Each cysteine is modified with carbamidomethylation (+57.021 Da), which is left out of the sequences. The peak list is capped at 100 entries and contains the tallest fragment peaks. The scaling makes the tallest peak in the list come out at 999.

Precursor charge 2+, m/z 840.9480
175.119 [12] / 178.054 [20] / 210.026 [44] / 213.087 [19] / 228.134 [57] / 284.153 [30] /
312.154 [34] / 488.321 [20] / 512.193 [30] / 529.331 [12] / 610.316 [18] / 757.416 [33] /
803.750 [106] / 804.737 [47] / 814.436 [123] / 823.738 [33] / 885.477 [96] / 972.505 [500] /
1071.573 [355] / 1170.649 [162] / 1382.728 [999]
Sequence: GAVAPDVVSAGGPDSLLR, probability 0.99
PTMs: none
Calculated monoisotopic mass: 1679.8842 Da
Mass error: -1.7 ppm
Cleavages seen: 10 of 17
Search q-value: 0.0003
Protein: Uncharacterized protein (CHLRE_12g551350v5, A0A2K3D657)
Organism: Chlamydomonas reinhardtii
Measured neutral mass: 1679.881 Da
Order not shown by the fragments: G1-V3, P5-D6, G12-D14, S15-L17
Explained peaks:
175.12	y1+
488.32	y4+
757.42	y7+
814.44	y8+
885.48	y9+
972.51	y10+
1071.57	y11+
1170.65	y12+
1382.73	y14+
228.13	b3+
610.32	b7+
213.09	internal PD
312.15	internal PDV

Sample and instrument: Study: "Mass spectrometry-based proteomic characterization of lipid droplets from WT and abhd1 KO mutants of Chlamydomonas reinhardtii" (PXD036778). Material from Chlamydomonas reinhardtii was analysed. Sample details: material: isolated lipid droplets; treatment: nitrogen starvation; genotype: abhd1-1 knockout. Digested with trypsin. The instrument used was Q Exactive HF.